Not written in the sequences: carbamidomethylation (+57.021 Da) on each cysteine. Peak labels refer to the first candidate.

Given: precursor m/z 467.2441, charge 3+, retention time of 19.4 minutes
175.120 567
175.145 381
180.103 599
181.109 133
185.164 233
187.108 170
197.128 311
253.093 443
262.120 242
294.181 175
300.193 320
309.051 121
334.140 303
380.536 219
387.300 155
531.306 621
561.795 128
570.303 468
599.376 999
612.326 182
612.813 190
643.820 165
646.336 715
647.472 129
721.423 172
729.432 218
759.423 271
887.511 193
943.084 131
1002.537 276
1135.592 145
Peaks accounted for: y1 (175.12); y4 (531.31); y5 (646.34); y6 (759.42); y7 (887.51); y8 (1002.54); y9^2 (570.30); y9^3 (380.54); y10^2 (643.82); y9-NH3^2 (561.80); b2-CH4SO (197.13)
Peptide call: LM[Oxidation]HDKLDGWLR
ID confidence: very strong, 99%
Alternatives: none found
Mass error: +1.9 ppm | Cleavages seen: 8 of 10 | Source protein: Mitochondria-eating protein (SPATA18, M3Y2V6)

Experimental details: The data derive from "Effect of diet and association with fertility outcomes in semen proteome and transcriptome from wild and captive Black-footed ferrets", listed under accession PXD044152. Organism(s): Mustela nigripes. Experimental condition: material: semen (pooled by diet group); method: C18 nanoLC 60 min, Orbitrap Exploris 480, data-dependent acquisition. Proteins were proteolysed with trypsin.